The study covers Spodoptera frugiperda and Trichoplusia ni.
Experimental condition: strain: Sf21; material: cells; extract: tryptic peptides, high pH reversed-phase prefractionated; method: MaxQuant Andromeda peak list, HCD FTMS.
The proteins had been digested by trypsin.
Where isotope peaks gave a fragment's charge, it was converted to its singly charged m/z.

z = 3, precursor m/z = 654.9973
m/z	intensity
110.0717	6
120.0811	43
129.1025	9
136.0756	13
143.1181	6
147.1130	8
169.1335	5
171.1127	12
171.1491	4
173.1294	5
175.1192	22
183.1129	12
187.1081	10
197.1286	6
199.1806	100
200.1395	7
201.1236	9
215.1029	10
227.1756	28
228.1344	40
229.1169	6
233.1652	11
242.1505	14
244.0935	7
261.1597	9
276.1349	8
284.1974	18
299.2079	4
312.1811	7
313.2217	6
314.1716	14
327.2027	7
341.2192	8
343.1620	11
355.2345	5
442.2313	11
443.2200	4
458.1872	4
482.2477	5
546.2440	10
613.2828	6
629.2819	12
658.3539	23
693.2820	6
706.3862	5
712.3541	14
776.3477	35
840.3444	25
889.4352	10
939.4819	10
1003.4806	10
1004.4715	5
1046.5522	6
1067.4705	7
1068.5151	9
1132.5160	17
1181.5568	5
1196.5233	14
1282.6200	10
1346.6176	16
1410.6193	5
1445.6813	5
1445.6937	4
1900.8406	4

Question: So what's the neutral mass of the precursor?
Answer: 1961.970 Da = 3 × (m/z − 1.00728).

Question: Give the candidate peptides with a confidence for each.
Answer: LLGAVVDVENIFM(ox)SM(ox)HR (confidence 99%)

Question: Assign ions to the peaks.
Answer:
  110.0717 immonium H
  120.0811 immonium F
  175.1192 y1
  199.1806 a2
  227.1756 b2
  228.1344 int(GAV)
  242.1505 int(LGA)
  284.1974 b3
  312.1811 y2
  314.1716 int(VVD)
  327.2027 int(GAVV)
  341.2192 int(LGAV)
  343.1620 int(VEN)
  355.2345 b4
  458.1872 int(DVEN)
  482.2477 y4-CH4SO
  546.2440 y4
  629.2819 y5-CH4SO
  693.2820 y5
  776.3477 y6-CH4SO
  840.3444 y6
  889.4352 y7-CH4SO
  1003.4806 y8-CH4SO
  1067.4705 y8
  1132.5160 y9-CH4SO
  1196.5233 y9
  1346.6176 y11-CH4SO
  1410.6193 y11
  1445.6813 y12-CH4SO

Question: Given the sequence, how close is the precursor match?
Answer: The calculated m/z equals 654.9974; accordingly, the error equals -0.1 ppm.

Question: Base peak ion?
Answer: m/z 199.1806 represents a2, namely the first 2 residues (LL), charge 1+, minus CO.

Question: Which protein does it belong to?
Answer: histone acetyltransferase (LOC118271267, A0A2H1VB08, Spodoptera frugiperda), residues 149 to 165 (other genes whose proteins hold it: 1).